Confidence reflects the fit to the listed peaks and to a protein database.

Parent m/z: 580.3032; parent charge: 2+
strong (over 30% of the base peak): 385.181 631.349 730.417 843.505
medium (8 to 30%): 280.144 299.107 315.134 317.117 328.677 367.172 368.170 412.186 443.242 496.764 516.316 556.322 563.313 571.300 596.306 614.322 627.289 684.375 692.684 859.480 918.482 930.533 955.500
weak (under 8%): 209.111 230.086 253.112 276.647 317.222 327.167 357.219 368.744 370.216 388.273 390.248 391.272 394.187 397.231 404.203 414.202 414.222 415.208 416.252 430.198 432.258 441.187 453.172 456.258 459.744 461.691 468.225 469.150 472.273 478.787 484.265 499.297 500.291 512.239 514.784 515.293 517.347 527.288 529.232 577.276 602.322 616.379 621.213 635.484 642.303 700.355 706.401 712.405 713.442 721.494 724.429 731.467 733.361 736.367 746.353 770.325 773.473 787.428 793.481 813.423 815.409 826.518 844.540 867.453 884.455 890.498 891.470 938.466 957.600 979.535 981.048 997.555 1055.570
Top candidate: DNSIVDQALGK
Certainty: very strong, 99%
Modified residues: none | Calculated mass: 1158.5881 Da | Mass error: +3.3 ppm | Share of listed intensity explained: 37% | Backbone bonds with an ion: 6 of 10 | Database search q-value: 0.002 | Observed mass: 1158.592 Da | Peptide ends: one end was not made by the enzyme | Order not shown by the fragments: D1-N2, Q7-A8, L9-K11
Ions assigned:
317.222	y3+
516.316	y5+
631.349	y6+
730.417	y7+
843.505	y8+
930.533	y9+
317.117	b3+
430.198	b4+
499.297	y5-NH3+
614.322	y6-NH3+
712.405	y7-H2O+
412.186	b4-H2O+
512.239	b5-NH3+
938.466	b9-H2O+
571.300	p-H2O++
315.134	int(DQA)
370.216	int(QALG)
414.202	int(VDQA)

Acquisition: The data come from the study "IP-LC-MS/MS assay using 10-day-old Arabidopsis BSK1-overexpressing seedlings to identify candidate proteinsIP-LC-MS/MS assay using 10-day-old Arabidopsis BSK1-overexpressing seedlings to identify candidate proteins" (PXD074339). The sample under study is from Arabidopsis thaliana. The study seeks proteins that interact with the kinase BSK1 in Arabidopsis. Experimental condition: material: seedlings; time: 10 days; extract: anti-GFP immunoprecipitation. Digestion of the proteins employed trypsin. Data were collected with CID fragmentation on timsTOF Pro.